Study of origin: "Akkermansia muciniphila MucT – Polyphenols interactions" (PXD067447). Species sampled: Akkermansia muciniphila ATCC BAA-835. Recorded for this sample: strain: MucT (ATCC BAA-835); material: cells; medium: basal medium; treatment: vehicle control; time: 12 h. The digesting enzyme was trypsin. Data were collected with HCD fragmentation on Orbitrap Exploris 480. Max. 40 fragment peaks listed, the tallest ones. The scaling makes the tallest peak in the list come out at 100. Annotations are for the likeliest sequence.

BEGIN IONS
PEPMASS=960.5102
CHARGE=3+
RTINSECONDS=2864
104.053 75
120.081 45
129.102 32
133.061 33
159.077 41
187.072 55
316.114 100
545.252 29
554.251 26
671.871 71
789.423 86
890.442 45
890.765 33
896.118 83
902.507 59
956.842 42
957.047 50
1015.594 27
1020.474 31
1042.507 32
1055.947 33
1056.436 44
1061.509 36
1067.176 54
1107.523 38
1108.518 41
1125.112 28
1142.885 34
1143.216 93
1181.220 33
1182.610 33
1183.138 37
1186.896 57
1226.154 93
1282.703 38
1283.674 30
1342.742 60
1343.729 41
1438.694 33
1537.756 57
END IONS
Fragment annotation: 316.114 is b3, 1226.154 is y21^2+, 789.423 is y7, 671.871 is y12^2+, 1342.742 is y12, 902.507 is y8, 1537.756 is b13, 187.072 is b2, 120.081 is Imm-F, 159.077 is a2, 1282.703 is y22^2+, 1438.694 is b12, 129.102 is y1-H2O, 1125.112 is y19^2+, 1015.594 is y9
Putative peptide: DAELSDFIYRVEVPTELISEVRNGK
Match probability: 0.90
Modified residues: none
Elemental formula: C127H203N33O43
Theoretical neutral mass: 2878.4713 Da
Precursor error: +13.0 ppm
Bond coverage: 9 of 24
From protein: Transcription termination/antitermination protein NusG (nusG, B2UQY7)
Position in protein: 34-58
Species: Akkermansia muciniphila
Observed mass: 2878.509 Da
Residues whose order the peaks leave open: D1-A2, S5-D6, F7-E12, P14-E16, S19-K25